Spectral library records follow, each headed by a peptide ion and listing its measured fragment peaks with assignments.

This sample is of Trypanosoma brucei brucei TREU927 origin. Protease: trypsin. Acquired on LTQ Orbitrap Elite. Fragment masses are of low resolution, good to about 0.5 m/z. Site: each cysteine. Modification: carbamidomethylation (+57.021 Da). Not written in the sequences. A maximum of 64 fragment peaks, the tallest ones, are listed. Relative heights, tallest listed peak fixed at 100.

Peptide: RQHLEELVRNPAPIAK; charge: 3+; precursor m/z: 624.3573
218.1  10 y2
397.4  4
425.9  4
428.3  12 y4
429.3  3 y4+i
449.2  4
453.7  4
458.3  6
472.6  4
482.0  18 b12^3
514.6  4
528.3  4
539.1  4
540.1  12 y10^2
541.0  4
547.4  4
551.2  5
551.9  4
560.5  8
581.4  6 b9^2
593.5  4
594.4  4
595.4  11 y11-H2O^2
596.4  6
597.5  4
599.9  7
602.0  8
604.6  14 y11^2
605.6  8
606.4  8
607.5  11
608.7  8
609.5  4
612.1  12
613.2  9
615.1  23
616.1  21
617.0  5
638.6  20 b10^2
664.4  5 b5
687.2  3
708.7  13
713.8  5
714.6  8
722.6  100 b12^2
723.5  23
770.9  5 b13^2
779.4  5
793.5  7 b6
794.3  6
813.8  36
814.6  17
819.4  6
827.7  79 b14^2
828.5  20
849.3  24
850.2  6
854.4  5
855.3  4
863.2  83 b15^2
864.2  32
871.8  11
872.6  15
1072.6  4
Assignment confidence: confident

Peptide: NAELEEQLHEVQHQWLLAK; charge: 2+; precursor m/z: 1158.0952
600.5  14
630.6  10 y5
758.5  10 y6
788.3  9
829.9  9
843.7  35 b14^2
871.7  10
880.3  17 y14^2
892.9  9
895.6  22 y7
910.6  10 b8-NH3
922.9  17
927.8  19
928.6  25
936.7  57 b15^2
937.7  11
944.7  14 y15^2
978.9  10
984.4  18
985.3  17
993.3  100 b16^2
994.1  21
1001.4  16
1006.6  11 y8-NH3
1023.7  28 y8
1024.7  10 y8+i
1027.3  11
1041.3  33
1042.2  10
1049.9  73 b17^2
1050.7  20
1064.6  22 b9
1065.6  11 b9+i
1076.9  25
1085.4  59 b18^2
1086.2  26
1094.4  21
1122.7  26 y9
1123.8  19 y9+i
1125.9  9
1135.0  8
1140.9  56
1141.8  24
1193.6  34 b10
1194.7  14 b10+i
1248.5  9
1251.9  33 y10
1252.9  15 y10+i
1292.8  26 b11
1293.8  20 b11+i
1388.9  51 y11
1389.8  34 y11+i
1390.9  10
1420.8  27 b12
1421.8  14 b12+i
1451.9  10
1501.9  12 y12
1503.0  12 y12+i
1557.8  12 b13
1612.8  9
1685.8  13 b14
1687.9  9
1872.0  11 b15
1985.1  14 b16
Assignment confidence: confident

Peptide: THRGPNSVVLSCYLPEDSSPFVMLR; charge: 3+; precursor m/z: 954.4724
288.5  2
413.3  2
416.3  3
419.3  3 y3
475.0  3 b9^2
531.5  5
600.7  3
639.5  19 y11^2
646.0  4
655.1  5 b12^2
677.4  2
687.0  2
691.1  13
695.9  3 y12^2
703.0  4
722.8  6
736.6  20 b13^2
737.4  10
757.1  3
758.0  3
762.5  10 y6
763.5  4 y6+i
774.9  3
779.2  16
780.0  3
784.1  8 b14-H2O^2
785.0  4
793.2  100 b14^2
794.1  27
849.6  4
850.5  4
906.2  4 b16^2
911.5  2
920.5  4
936.6  8 y8
937.6  8
940.3  2
941.0  3
945.8  7
1007.0  4
1007.8  4
1041.6  3 b19-H2O^2
1051.0  4
1051.7  8 y9
1052.7  2 y9+i
1061.6  5 b10
1062.7  3 b10+i
1119.6  3
1120.7  4 a11
1148.8  3 b11
1172.9  3
1180.6  3 y10
1217.8  2
1222.8  4
1277.7  63 y11
1278.7  46 y11+i
1279.7  13
1280.7  3
1390.8  8 y12
1391.8  3 y12+i
1553.8  4 y13
1584.9  5 b14
1585.9  5 b14+i
1586.8  3
Assignment confidence: confident